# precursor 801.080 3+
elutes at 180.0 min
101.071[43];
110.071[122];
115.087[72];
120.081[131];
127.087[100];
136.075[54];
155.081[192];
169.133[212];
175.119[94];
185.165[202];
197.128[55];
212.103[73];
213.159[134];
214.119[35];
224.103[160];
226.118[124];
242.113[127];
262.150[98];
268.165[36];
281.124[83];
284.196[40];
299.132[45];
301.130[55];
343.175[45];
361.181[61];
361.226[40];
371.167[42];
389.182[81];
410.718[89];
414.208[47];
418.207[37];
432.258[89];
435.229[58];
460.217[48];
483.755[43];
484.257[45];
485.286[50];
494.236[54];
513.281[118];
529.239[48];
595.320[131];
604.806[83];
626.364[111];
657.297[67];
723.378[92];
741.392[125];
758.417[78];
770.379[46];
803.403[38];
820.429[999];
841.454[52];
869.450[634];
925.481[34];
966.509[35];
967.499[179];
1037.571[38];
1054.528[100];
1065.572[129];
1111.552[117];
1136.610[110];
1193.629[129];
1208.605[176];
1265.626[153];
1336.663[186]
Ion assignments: 101.071 (imm. Q), 110.071 (imm. H), 120.081 (imm. F), 127.087 (internal-GP-CO), 136.075 (imm. Y), 155.081 (internal-GP), 169.133 (internal-PV-CO), 175.119 (y1+), 185.165 (a2+), 197.128 (internal-PV), 212.103 (internal-GPG), 213.159 (b2+), 224.103 (internal-PGS-H2O), 226.118 (internal-QP), 242.113 (internal-PGS), 262.150 (y2+), 268.165 (internal-PVA), 299.132 (internal-GPGS), 301.130 (internal-YH), 389.182 (internal-PQY), 410.718 (y7++), 432.258 (y4+), 435.229 (b7++), 460.217 (internal-SFPQ), 483.755 (b8++), 484.257 (y8++), 485.286 (a4+), 494.236 (internal-HLDQ), 513.281 (b4+), 529.239 (internal-YHLD), 595.320 (y5+), 604.806 (y11++), 626.364 (b5+), 723.378 (y6+), 741.392 (b6+), 803.403 (y7-NH3+), 820.429 (y7+), 841.454 (a7+), 869.450 (b7+), 966.509 (b8+), 967.499 (y8+), 1037.571 (a9+), 1054.528 (y9+), 1065.572 (b9+), 1111.552 (y10+), 1136.610 (b10+), 1193.629 (b11+), 1208.605 (y11+), 1265.626 (y12+), 1336.663 (y13+)
Suggested sequence: VIYHLDQPVAGPGSFPQYAVSR
Match probability: 99%
Mods: none; Chemical formula: C111H165N29O31; Explained intensity: 90%; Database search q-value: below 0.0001; Protein: asparagine synthase (glutamine-hydrolyzing) (asnB_3, A0ABR4RGB7); Location: 331-352; Observed mass: 2400.218 Da; Stretches of unproven order: V1-I2, Y3-H4, A19-V20

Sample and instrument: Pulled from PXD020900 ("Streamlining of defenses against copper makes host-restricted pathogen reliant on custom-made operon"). The sample was prepared from Bordetella bronchiseptica. Sample details: material: cells; medium: Stainer-Scholte medium. Enzyme used for proteolysis: trypsin. Spectra from Q Exactive.